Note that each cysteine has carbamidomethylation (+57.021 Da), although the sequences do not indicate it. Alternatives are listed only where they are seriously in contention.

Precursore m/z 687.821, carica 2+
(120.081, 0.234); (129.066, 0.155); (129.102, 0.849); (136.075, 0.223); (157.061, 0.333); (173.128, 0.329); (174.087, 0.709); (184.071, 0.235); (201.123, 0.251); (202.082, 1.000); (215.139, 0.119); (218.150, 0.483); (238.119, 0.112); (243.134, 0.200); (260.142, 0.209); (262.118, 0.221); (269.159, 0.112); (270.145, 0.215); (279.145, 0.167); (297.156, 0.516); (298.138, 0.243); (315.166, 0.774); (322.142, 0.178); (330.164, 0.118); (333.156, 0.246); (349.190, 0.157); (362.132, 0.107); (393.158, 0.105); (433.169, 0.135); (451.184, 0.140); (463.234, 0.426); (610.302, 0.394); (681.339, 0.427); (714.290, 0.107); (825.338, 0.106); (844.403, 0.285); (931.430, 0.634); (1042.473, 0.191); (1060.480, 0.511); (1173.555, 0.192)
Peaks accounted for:
* 218.150 = y2 +KA
* 349.190 = y3 +M
* 463.234 = y4 +N
* 610.302 = y5 +F
* 681.339 = y6 +A
* 844.403 = y7 +Y
* 931.430 = y8 +S
* 1060.480 = y9 +E
* 1173.555 = y10 +L
* 202.082 = b2 +NS
* 315.166 = b3 +L
* 201.123 = y2-17
* 1042.473 = y9-18
* 184.071 = b2-18
* 297.156 = b3-18
* 298.138 = b3-17
* 174.087 = a2
* 215.139 = int LE-28
* 243.134 = int LE
* 260.142 = int MK
* 262.118 = int FN
* 322.142 = int SYA
* 330.164 = int SLE
* 333.156 = int AFN
* 393.158 = int FNM
* 451.184 = int ESYA
* 120.081 = Imm-F
* 136.075 = Imm-Y
Plausible peptides: {"NSLESYAFNMKA": "99%"}
Molecular formula: C60H91N15O20S
Share of listed intensity explained: 78%
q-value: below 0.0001
Residues whose order the peaks leave open: N1-S2, K11-A12

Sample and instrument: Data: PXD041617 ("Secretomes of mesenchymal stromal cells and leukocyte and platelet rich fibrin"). Species: Homo sapiens. Experimental condition: material: L-PRF conditioned medium; extract: conditioned medium, 3 kDa ultrafiltration. Protein digestion was performed with trypsin. Mass spectrometer LTQ Orbitrap Elite, fragmentation HCD.